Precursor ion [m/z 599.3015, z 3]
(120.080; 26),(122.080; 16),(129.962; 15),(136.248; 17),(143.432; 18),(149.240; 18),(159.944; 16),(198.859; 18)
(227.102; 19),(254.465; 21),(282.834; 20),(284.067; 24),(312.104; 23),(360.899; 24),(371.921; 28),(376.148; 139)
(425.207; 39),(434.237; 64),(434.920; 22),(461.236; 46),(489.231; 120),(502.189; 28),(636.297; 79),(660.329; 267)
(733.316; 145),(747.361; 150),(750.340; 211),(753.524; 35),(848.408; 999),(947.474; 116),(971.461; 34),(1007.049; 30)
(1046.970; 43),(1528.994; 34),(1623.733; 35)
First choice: PYDIFNVVTSPEWTK (confident)
Modified residues: none
Chemical formula: C85H122N18O25
Bond coverage: 9 of 14
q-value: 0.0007
Residues the ladder does not order: P1-D3, P11-E12, W13-K15
Marked peaks: 848.408 (y7); 660.329 (y5); 750.340 (b6); 747.361 (y6); 733.316 (b6-NH3); 376.148 (b3); 489.231 (b4); 947.474 (y8); 636.297 (b5); 434.237 (y3); 461.236 (a4); 120.080 (Imm-F); 227.102 (int(PE))

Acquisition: Taxonomy: Arabidopsis thaliana. Sample conditions: strain: Col-0; extract: anti-YFP co-immunoprecipitate. Proteolytic enzyme: trypsin. For these measurements the instrument was Q Exactive. Processing: isotope clusters collapsed and converted to charge 1; other peaks left as measured.